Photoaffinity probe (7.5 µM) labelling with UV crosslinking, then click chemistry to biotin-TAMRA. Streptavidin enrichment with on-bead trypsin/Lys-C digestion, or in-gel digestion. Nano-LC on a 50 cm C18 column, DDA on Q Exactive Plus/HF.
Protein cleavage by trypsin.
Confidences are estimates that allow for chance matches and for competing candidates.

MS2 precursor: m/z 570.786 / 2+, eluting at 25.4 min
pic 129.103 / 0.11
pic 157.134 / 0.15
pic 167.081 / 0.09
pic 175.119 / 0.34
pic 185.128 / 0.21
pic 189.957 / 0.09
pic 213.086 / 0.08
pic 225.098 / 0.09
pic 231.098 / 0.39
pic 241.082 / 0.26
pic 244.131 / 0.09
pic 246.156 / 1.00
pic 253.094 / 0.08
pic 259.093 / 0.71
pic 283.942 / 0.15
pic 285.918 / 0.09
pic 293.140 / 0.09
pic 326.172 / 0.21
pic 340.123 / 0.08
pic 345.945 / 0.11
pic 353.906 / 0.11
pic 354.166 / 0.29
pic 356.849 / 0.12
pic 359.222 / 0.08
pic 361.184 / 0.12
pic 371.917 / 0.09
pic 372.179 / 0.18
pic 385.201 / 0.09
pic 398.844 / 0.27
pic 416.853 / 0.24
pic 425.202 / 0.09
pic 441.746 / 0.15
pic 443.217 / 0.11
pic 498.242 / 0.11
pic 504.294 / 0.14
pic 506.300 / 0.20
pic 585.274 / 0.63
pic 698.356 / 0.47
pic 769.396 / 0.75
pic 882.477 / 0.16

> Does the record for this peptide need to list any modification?
None.

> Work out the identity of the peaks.
y1 at 175.119, y2 at 246.156, y3 at 361.184, y4 at 498.242, y5 at 585.274, y5²⁺ at 293.140, y6 at 698.356, y7 at 769.396, y7²⁺ at 385.201, y8 at 882.477, y8²⁺ at 441.746, b2 at 259.093, b3 at 372.179, b4 at 443.217, b2-H2O at 241.082, b3-H2O at 354.166, b4-H2O at 425.202, a2 at 231.098, int. IA-CO at 157.134, int. IA at 185.128, int. SH at 225.098, int. HD at 253.094, int. SHD at 340.123

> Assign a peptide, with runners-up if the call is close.
EEIALSHDAR
Probability: 99%

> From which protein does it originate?
Paramyosin (PTSG_08171, F2UI74, Salpingoeca rosetta), residues 1666 to 1675.

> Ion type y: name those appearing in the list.
y1, y2, y3, y4, y5, y6, y7 and y8.

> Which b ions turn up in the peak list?
b2, b3 and b4.